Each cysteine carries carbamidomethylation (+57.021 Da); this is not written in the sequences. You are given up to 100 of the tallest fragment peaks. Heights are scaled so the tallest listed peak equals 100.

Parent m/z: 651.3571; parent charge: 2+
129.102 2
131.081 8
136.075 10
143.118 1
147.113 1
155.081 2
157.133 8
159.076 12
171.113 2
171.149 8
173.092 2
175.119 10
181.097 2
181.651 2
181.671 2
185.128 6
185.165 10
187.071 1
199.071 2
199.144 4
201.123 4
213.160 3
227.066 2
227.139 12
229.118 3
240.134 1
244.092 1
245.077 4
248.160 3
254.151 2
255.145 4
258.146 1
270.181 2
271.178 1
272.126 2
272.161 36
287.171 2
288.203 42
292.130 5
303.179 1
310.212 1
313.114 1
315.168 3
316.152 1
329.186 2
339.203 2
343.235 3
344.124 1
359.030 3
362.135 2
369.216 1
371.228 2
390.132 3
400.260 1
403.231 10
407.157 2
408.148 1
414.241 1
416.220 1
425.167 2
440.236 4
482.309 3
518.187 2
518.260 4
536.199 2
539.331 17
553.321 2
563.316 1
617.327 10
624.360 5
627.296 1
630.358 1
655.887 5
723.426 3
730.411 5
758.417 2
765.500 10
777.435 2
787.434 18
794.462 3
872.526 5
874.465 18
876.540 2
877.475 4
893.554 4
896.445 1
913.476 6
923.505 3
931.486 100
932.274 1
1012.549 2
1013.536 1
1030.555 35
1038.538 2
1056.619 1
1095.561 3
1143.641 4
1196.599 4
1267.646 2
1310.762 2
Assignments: a2 at 131.081; int GL-CO at 143.118; b2 at 159.076; int GL at 171.113; y1 at 175.119; int LV-CO at 185.165; int DI-CO at 201.123; int LV at 213.160; int DI at 229.118; int SGL-H2O at 240.134; b3-H2O at 254.151; int SGL at 258.146; int LVG at 270.181; y2-NH3 at 271.178; b3 at 272.161; y2 at 288.203; int GSGL at 315.168; a4 at 343.235; b4 at 371.228; y3 at 403.231; y4 at 518.260; y11-H2O++ at 563.316; y5 at 617.327; y6 at 730.411; y7 at 787.434; y8 at 874.465; y9-H2O at 913.476; y9 at 931.486; y10-H2O at 1012.549; y10-NH3 at 1013.536; y10 at 1030.555; y11 at 1143.641
Possible identities:
1) SALVGSGLVDDIR, 0.99
Elemental formula: C55H96N16O20; Theoretical neutral mass: 1300.6987 Da; Matched intensity: 63%; Protein match: Conserved protein (Rv1466, O53157); Location: 74-86; Species: Mycobacterium tuberculosis; Observed mass: 1300.700 Da
Looks chimeric with: ALATVDLATGDEAVAIHQR/3 at m/z 651.01, with b2 at 185.128; y2 at 303.179; y3 at 440.236; y4 at 553.321; y5 at 624.360; y6 at 723.426; y7 at 794.462; y8 at 923.505; y9 at 1038.538; y10 at 1095.561; y11 at 1196.599; y12 at 1267.646

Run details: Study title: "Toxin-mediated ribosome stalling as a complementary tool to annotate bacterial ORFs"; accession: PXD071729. organism=Mycobacterium tuberculosis H37Rv. Proteins were subjected to digestion with trypsin. Note that the instrument was Orbitrap Eclipse.